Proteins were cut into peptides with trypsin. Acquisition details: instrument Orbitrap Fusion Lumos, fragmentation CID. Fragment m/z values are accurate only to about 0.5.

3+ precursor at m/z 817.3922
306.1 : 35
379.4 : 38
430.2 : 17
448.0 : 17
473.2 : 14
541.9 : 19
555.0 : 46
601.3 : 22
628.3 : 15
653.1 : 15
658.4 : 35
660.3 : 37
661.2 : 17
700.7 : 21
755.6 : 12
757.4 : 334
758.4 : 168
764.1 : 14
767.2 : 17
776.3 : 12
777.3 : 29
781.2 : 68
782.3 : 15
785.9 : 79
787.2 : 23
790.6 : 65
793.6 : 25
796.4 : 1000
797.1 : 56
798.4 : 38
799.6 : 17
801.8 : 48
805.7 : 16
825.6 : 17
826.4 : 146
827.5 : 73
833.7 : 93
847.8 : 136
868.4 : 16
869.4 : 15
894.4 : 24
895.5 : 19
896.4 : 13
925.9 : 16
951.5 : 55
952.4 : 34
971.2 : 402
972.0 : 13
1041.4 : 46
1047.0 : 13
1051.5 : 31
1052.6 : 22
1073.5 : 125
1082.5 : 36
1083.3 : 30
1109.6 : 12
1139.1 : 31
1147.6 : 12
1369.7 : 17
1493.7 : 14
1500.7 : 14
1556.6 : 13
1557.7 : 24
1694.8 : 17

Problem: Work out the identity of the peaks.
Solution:
306.1,y2
660.3,y5
757.4,y6
379.4,y6^2+
894.4,y7
951.5,y8
1082.5,y9
601.3,b3
658.4,b4
826.4,b6
1051.5,b8
847.8,b14^2+
1073.5,b18^2+
798.4,a6
661.2,y5 isotope
758.4,y6 isotope
827.5,b6 isotope
952.4,y8 isotope
1052.6,b8 isotope
1083.3,y9 isotope

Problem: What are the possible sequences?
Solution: [TMT6plex]-ENQGPAPQGM[Oxidation]IMGHPPQEMR (near certain)

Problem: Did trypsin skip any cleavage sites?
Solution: No missed cleavages.

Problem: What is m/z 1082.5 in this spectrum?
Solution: The signal at m/z 1082.5 is annotated y9: the last 9 residues (MGHPPQEMR), charge 1+.

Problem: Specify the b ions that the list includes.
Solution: b3, b4, b6, b8, b14 and b18.

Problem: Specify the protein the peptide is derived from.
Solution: pre-mRNA 3' end processing protein WDR33 (WDR33, Q9C0J8), residues 792 to 811.